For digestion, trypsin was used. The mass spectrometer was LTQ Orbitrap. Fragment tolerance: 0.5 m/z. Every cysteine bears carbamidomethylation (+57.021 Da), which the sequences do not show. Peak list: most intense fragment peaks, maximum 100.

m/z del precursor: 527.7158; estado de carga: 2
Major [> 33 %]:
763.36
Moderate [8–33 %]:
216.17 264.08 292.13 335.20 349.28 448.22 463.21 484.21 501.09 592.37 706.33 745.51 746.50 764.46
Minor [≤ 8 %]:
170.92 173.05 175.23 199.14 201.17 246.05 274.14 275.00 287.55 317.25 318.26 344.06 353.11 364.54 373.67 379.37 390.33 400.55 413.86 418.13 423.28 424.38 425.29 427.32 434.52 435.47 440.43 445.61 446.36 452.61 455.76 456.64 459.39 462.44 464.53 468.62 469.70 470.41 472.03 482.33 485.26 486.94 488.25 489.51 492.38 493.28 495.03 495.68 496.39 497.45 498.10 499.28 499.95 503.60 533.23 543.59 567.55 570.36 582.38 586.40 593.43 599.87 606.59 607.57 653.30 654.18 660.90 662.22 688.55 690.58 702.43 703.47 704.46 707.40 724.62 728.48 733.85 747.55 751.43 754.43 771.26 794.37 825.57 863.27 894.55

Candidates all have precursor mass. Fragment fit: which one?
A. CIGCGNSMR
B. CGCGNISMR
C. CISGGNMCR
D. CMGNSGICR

It is D, CMGNSGICR. Series b and y, matched ions: 5 for A, 4 for B, 5 for C and 11 for D.

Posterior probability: 99%
Peaks accounted for:
* 175.23 = y1
* 264.08 = a2
* 274.14 = b2-H2O
* 292.13 = b2
* 335.20 = y2
* 349.28 = b3
* 448.22 = y3
* 463.21 = b4
* 488.25 = y4-NH3
* 533.23 = b5-NH3
* 592.37 = y5
* 593.43 = y5 isotope
* 706.33 = y6
* 707.40 = y6 isotope
* 763.36 = y7
* 764.46 = y7 isotope